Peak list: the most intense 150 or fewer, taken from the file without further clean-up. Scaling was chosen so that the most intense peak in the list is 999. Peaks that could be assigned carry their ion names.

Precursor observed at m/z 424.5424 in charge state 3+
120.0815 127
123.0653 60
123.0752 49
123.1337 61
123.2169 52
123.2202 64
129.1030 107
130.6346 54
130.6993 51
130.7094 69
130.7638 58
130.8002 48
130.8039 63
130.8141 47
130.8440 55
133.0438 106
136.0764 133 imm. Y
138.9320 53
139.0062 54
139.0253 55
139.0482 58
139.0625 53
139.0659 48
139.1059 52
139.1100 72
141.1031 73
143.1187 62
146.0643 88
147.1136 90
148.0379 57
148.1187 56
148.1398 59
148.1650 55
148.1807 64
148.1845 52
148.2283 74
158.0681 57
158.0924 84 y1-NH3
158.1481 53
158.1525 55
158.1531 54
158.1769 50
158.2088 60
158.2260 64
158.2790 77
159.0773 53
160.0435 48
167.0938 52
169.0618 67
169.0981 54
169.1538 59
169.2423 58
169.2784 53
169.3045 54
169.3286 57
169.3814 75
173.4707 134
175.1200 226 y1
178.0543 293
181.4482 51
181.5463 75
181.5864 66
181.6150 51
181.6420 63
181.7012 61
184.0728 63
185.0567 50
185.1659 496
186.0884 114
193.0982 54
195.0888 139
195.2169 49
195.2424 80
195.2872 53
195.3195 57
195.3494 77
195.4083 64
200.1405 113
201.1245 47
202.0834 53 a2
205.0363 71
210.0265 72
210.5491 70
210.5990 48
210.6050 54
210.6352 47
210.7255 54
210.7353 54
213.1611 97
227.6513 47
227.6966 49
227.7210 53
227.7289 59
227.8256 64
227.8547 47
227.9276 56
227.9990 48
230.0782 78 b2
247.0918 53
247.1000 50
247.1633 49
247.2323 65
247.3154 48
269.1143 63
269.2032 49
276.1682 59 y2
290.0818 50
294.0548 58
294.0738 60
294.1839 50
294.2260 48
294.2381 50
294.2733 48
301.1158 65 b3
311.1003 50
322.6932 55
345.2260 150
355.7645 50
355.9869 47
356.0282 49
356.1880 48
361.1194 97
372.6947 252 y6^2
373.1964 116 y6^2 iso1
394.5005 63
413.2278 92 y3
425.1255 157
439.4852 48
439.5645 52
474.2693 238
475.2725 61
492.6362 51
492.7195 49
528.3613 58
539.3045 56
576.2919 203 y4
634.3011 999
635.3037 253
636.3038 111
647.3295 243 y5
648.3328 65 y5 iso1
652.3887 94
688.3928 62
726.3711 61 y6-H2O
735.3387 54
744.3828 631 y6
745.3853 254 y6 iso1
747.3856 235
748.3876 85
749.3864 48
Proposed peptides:
1) NDANIPAYHTR (0.99)
Intensity explained: 20%
Cleavages seen: 8 of 10
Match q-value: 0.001
Protein's organism: Kuenenia stuttgartiensis
Neutral mass: 1270.605 Da
Specificity: one end was not made by the enzyme
Order not shown by the fragments: N1-D2, N4-I5

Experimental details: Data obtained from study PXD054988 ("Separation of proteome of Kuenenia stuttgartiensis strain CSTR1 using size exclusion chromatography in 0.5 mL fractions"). The biological material was derived from Candidatus Kuenenia stuttgartensis. Cell extract of the anammox bacterium Kuenenia stuttgartiensis strain CSTR1 was separated by size exclusion chromatography into 0.5 mL fractions. Each fraction and the crude extract were analysed by shotgun proteomics to map protein elution profiles. Experimental condition: run type: fraction series; strain: CSTR1; material: cell extract; extract: size exclusion fraction F18 (0.5 mL); fraction: F18. Digestion of the proteins employed trypsin. Peptides were fragmented with HCD and the spectra were recorded on Orbitrap Fusion.